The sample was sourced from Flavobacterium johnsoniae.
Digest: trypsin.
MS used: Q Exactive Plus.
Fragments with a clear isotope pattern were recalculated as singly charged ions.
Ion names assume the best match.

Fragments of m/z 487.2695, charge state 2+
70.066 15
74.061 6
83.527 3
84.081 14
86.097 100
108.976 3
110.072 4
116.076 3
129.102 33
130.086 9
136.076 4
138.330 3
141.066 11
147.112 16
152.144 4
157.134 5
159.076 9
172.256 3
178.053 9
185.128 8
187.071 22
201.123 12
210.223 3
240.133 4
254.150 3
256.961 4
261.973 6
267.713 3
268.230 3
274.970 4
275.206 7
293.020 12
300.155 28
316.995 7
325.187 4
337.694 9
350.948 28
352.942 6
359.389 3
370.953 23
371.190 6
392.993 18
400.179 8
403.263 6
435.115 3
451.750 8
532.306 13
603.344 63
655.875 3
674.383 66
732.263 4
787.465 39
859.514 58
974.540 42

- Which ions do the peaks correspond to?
  147.112 (y(1)), 275.206 (y(2)), 403.263 (y(3)), 532.306 (y(4)), 603.344 (y(5)), 674.383 (y(6)), 337.694 (y(6)++), 787.465 (y(7)), 451.750 (y(8)++), 187.071 (b(2)), 300.155 (b(3)), 371.190 (b(4)), 129.102 (y(1)-H2O), 130.086 (y(1)-NH3), 159.076 (a(2)), 157.134 (internal LA-CO), 185.128 (internal LA), 400.179 (internal AAEQ), 84.081 (imm(K-NH3)), 86.097 (imm(L/I))

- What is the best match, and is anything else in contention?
  - ADLAAEQKK | 99%